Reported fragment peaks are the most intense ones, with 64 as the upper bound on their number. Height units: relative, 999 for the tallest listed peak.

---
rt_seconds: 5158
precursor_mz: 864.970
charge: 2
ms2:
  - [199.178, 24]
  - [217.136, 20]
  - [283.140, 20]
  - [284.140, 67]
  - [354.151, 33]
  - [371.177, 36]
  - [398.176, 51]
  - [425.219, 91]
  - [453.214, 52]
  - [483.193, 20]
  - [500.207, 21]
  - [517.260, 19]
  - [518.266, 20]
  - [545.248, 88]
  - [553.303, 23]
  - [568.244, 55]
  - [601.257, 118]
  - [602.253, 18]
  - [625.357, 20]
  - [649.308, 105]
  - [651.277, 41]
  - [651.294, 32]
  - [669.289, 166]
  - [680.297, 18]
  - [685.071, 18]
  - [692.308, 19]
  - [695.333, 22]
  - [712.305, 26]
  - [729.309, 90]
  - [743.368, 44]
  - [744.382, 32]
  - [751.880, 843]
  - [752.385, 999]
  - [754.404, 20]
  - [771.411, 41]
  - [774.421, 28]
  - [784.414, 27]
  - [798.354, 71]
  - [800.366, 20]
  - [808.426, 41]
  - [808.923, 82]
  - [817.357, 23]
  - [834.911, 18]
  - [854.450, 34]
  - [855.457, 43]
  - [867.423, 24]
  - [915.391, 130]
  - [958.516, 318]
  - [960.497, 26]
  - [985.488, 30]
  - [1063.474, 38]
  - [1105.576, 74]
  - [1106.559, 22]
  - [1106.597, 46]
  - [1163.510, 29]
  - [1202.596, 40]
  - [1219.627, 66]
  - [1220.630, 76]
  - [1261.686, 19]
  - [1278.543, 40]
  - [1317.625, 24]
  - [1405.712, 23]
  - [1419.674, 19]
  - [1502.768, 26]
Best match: IIPWNFPLVMQGWK, 0.99
Modified residues: none
Formula: C86H125N19O17S
Theoretical neutral mass: 1727.9222 Da
Share of listed intensity explained: 60%
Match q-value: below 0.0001
Neutral mass: 1727.925 Da
Termini: one end was not made by the enzyme
Residues whose order the peaks leave open: P7-V9, Q11-K14
Annotated peaks: a2 at 199.18; y4 at 518.27; PWNF internal at 545.25; y9 2+ at 553.30; y5 at 649.31; y12-NH3 2+ at 743.37; y12 2+ at 751.88; y12 2+ M+1 at 752.39; b6-NH3 at 754.40; b6 at 771.41; y13 2+ at 808.43; y8 at 958.52; y9 at 1105.58; y10-NH3 at 1202.60; y10 at 1219.63; y10 M+1 at 1220.63; y11 at 1405.71; y12 at 1502.77

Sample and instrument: The sample was sourced from Homo sapiens. Conditions of this sample: material: esophagogastric junction tissue. Peptides were produced with trypsin as the protease. Instrument used: autoflex.